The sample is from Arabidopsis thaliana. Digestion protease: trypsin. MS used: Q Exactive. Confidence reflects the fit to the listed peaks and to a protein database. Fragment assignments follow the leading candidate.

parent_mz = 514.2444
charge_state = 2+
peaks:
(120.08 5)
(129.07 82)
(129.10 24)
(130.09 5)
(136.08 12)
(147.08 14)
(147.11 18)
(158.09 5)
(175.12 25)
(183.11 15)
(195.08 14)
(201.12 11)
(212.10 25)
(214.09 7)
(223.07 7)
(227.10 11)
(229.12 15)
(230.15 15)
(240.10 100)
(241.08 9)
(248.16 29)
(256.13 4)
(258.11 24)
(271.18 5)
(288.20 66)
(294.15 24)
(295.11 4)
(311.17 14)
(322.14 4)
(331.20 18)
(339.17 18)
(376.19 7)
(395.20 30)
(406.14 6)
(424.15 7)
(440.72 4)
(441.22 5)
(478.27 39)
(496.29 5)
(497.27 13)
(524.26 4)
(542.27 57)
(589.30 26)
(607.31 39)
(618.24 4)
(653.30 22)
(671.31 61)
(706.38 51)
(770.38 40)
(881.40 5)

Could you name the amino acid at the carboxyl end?
Lysine, i.e. K.

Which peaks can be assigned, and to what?
y1 147.11, y2 248.16, y3 395.20, y4 542.27, y5 671.31, y6 770.38, b2 258.11, y1-H2O 129.10, y1-NH3 130.09, y2-H2O 230.15, y3-CH4SO 331.20, y4-CH4SO 478.27, y4-H2O 524.26, y5-CH4SO 607.31, y5-H2O 653.30, y6-CH4SO 706.38, y7-H2O++ 440.72, b2-H2O 240.10, b2-NH3 241.08, b3-H2O 339.17, int. VE-CO 201.12, int. VE 229.12, int. FM(+15.99) 295.11, int. VEF 376.19, int. EFM(+15.99)-H2O 406.14, int. EFM(+15.99) 424.15, immonium F 120.08

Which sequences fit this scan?
- EQVEFM(+15.99)TK (0.99)

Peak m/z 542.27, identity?
m/z 542.27 represents y4, namely the last 4 residues (FMTK), charge 1+.